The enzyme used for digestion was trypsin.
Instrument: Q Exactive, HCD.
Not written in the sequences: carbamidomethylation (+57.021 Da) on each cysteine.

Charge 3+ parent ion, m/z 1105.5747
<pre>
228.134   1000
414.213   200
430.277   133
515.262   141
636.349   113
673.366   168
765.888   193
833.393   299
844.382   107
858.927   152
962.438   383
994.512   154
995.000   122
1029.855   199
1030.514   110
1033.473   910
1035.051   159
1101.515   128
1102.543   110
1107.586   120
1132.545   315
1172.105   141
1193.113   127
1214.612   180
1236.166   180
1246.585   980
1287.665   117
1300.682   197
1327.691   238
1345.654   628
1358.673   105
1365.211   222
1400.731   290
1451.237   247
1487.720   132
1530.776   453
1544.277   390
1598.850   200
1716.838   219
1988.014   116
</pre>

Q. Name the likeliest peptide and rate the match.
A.
* VQWTAEEKQ(+0.98)LITGLWGKVNVAECGGEALAR (99%)

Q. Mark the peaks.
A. y4 430.277; y7 673.366; y8 833.393; y9 962.438; y10 1033.473; y11 1132.545; y12 1246.585; y13 1345.654; y15 1530.776; y15++ 765.888; y16 1716.838; y16++ 858.927; y19 1988.014; y19++ 994.512; y21++ 1107.586; y22++ 1172.105; y23++ 1236.166; y24++ 1300.682; y25++ 1365.211; y26++ 1400.731; y27++ 1451.237; y28++ 1544.277; y28+++ 1029.855; b2 228.134; b3 414.213; b4 515.262; b7 844.382; b9 1101.515; b10 1214.612; b11 1327.691; b14 1598.850; b18++ 1035.051